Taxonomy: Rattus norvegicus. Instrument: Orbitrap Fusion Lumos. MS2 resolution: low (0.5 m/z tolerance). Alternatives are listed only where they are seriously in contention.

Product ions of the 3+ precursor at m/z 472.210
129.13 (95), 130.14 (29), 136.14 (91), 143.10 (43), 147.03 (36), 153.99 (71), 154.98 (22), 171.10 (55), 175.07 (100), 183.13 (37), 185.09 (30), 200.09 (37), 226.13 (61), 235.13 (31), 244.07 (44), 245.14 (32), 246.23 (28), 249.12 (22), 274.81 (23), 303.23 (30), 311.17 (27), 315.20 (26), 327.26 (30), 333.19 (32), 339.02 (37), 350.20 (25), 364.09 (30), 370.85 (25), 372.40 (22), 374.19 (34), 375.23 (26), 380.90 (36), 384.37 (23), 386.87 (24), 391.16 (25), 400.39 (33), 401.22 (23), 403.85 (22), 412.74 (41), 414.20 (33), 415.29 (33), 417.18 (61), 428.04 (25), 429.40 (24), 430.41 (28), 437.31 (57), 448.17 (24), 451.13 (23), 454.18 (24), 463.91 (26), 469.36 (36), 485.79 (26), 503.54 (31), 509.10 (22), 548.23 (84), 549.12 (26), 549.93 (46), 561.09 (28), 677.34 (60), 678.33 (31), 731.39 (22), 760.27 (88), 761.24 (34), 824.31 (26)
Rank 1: SM(+15.99)ENIM(+15.99)EMNKR (0.99)
Modified residues: oxidation on M2 and oxidation on M6 | Elemental formula: C54H95N17O21S3 | Calculated monoisotopic mass: 1413.6051 Da | Intensity explained: 26% | Bonds covered: 9 of 10 | Protein's organism: Rattus norvegicus | Observed mass: 1413.608 Da | Residues the ladder does not order: S1-M2
Fragment matches:
175.07  y1
235.13  b2
274.81  y4^2
303.23  y2
339.02  y5^2
364.09  b3
412.74  y6^2
417.18  y3
469.36  y7^2
548.23  y4
549.12  y4 M+1
677.34  y5
678.33  y5 M+1
824.31  y6